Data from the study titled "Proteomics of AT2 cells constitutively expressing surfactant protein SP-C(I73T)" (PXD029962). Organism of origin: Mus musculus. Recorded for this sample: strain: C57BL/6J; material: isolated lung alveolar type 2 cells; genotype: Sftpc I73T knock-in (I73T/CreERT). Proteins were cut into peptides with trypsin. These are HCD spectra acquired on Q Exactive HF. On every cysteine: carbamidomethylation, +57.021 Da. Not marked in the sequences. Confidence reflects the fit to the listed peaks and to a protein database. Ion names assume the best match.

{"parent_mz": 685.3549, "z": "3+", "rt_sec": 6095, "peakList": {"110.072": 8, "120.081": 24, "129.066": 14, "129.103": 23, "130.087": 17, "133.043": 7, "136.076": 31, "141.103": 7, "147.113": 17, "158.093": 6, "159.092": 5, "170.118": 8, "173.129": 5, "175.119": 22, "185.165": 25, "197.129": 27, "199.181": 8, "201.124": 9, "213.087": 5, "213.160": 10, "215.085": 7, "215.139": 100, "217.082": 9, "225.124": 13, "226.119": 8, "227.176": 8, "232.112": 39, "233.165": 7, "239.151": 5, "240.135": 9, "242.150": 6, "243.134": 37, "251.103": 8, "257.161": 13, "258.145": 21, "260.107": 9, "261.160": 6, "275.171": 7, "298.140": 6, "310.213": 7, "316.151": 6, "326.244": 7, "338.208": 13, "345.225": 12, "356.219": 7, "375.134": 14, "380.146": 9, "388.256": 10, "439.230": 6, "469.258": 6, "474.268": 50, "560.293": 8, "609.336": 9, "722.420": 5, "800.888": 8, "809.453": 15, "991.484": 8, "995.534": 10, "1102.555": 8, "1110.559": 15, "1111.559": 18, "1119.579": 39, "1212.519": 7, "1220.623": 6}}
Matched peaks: y1 +K (147.113) | y2 +Q (275.171) | y3 +L (388.256) | y9 (1119.579) | y9^2 (560.293) | y10 +T (1220.623) | b2 +EI (243.134) | b3 +I (356.219) | y1-H2O (129.103) | y1-NH3 (130.087) | y2-H2O (257.161) | y2-NH3 (258.145) | y9-NH3 (1102.555) | b2-H2O (225.124) | b3-H2O (338.208) | a2 (215.139) | int. VTD-H2O (298.140) | int. VTD (316.151) | int. IIV (326.244) | int. TDY (380.146) | immonium Y (136.076)
Interpretation: EIIVTDYTPQNLQELQK, carrying a sodium ion in place of a proton (+21.982 Da) at an undetermined site, 40%; none of these, 60%